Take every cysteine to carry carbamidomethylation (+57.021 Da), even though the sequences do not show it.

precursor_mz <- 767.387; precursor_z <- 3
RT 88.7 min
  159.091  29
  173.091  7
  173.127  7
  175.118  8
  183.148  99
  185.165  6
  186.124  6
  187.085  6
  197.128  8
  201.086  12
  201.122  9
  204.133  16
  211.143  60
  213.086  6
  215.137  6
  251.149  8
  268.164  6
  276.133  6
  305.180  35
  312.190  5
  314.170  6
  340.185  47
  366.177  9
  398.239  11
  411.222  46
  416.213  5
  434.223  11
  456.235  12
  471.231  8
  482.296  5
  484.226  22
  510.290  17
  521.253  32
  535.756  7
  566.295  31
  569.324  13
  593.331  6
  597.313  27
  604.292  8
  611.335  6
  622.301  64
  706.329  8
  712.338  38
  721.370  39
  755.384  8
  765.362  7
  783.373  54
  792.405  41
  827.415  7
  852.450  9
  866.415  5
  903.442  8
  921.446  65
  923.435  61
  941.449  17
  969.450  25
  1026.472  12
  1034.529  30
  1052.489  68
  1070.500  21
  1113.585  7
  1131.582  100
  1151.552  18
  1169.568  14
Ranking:
* AFQHLDAWTVPLEAVTSETGK: 0.99
Chemical formula: C104H158N26O33; Explained intensity: 85%; Cleavages seen: 16 of 20; Protein's organism: Nitrospira moscoviensis
Ions assigned:
  159.091  29 "imm(W)"
  173.091  7 "internal EA-CO"
  173.127  7 "internal TV-CO"
  175.118  8 "unknown"
  183.148  99 "internal PL-CO"
  185.165  6 "unknown"
  186.124  6 "y2-H2O"
  187.085  6 "unknown"
  197.128  8 "internal VP"
  201.086  12 "internal EA"
  201.122  9 "internal TV"
  204.133  16 "y2"
  211.143  60 "internal PL"
  213.086  6 "unknown"
  215.137  6 "unknown"
  251.149  8 "internal HL"
  268.164  6 "unknown"
  276.133  6 "internal FQ"
  305.180  35 "y3"
  312.190  5 "unknown"
  314.170  6 "internal LEA"
  340.185  47 "internal PLE"
  366.177  9 "internal HLD"
  398.239  11 "unknown"
  411.222  46 "internal PLEA"
  416.213  5 "y4-H2O"
  434.223  11 "y4"
  456.235  12 "a4"
  471.231  8 "unknown"
  482.296  5 "unknown"
  484.226  22 "b4"
  510.290  17 "internal PLEAV"
  521.253  32 "y5"
  535.756  7 "b9(2+)"
  566.295  31 "y11(2+)"
  569.324  13 "unknown"
  593.331  6 "unknown"
  597.313  27 "b5"
  604.292  8 "y6-H2O"
  611.335  6 "internal PLEAVT"
  622.301  64 "y6"
  706.329  8 "unknown"
  712.338  38 "b6"
  721.370  39 "y7"
  755.384  8 "a7"
  765.362  7 "b7-H2O"
  783.373  54 "b7"
  792.405  41 "y8"
  827.415  7 "unknown"
  852.450  9 "unknown"
  866.415  5 "unknown"
  903.442  8 "y9-H2O"
  921.446  65 "y9"
  923.435  61 "unknown"
  941.449  17 "unknown"
  969.450  25 "b8"
  1026.472  12 "unknown"
  1034.529  30 "y10"
  1052.489  68 "b9-H2O"
  1070.500  21 "b9"
  1113.585  7 "unknown"
  1131.582  100 "y11"
  1151.552  18 "b10-H2O"
  1169.568  14 "b10"

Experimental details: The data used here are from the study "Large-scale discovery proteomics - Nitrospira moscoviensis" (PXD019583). This one is from Nitrospira moscoviensis. Sample details: run type: fraction series; strain: M-1; genome: NZ_CP011801.1; material: cells; medium: NOB mineral salts medium with nitrite; setting: membrane bioreactor, steady state; extract: soluble protein fraction, high pH reversed-phase fractionated; fraction: high pH fraction 6. For digestion, trypsin was used. Acquisition was done on Q Exactive.